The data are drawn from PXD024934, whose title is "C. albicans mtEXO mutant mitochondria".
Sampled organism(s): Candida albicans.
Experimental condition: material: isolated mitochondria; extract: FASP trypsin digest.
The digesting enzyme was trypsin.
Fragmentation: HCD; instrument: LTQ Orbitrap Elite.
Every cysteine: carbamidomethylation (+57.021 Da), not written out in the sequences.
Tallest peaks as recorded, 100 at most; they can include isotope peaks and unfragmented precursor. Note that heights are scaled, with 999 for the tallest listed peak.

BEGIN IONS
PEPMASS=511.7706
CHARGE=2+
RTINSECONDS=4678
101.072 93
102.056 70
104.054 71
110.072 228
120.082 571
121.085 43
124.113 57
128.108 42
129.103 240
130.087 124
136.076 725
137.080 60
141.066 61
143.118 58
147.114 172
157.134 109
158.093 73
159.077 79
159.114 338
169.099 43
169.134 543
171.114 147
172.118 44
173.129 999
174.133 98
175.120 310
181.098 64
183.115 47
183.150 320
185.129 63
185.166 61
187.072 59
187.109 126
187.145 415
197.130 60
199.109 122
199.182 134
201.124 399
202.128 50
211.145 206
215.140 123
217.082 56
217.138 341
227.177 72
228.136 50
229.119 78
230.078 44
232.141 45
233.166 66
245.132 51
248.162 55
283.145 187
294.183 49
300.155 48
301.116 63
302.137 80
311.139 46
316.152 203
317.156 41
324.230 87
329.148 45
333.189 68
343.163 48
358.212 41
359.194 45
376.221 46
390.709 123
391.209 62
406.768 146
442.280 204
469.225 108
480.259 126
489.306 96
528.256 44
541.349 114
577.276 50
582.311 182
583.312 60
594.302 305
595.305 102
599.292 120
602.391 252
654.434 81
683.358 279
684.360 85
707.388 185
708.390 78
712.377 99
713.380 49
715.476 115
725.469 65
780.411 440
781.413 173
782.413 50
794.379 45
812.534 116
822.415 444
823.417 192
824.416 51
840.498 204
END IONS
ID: SLDINFTGR, confident, 99%
PTMs: none; Chemical formula: C44H71N13O15; Error: +7.2 ppm; Intensity explained: 31%; Backbone bonds with an ion: 7 of 8; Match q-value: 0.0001; Protein's organism: Candida albicans
Annotated peaks: y1 (175.12) | y2 (232.14) | y3 (333.19) | y4 (480.26) | y5 (594.30) | y6 (707.39) | y7 (822.42) | b2 (201.12) | b3 (316.15) | y1-NH3 (158.09) | y5-NH3 (577.28) | b2-H2O (183.12) | a2 (173.13) | DIN internal (343.16) | Imm-F (120.08) | Imm-F iso1 (121.09) | a2 iso1 (174.13) | b2 iso1 (202.13) | b3 iso1 (317.16) | y5 iso1 (595.31) | y6 iso1 (708.39) | y7 iso1 (823.42) | y7 iso2 (824.42)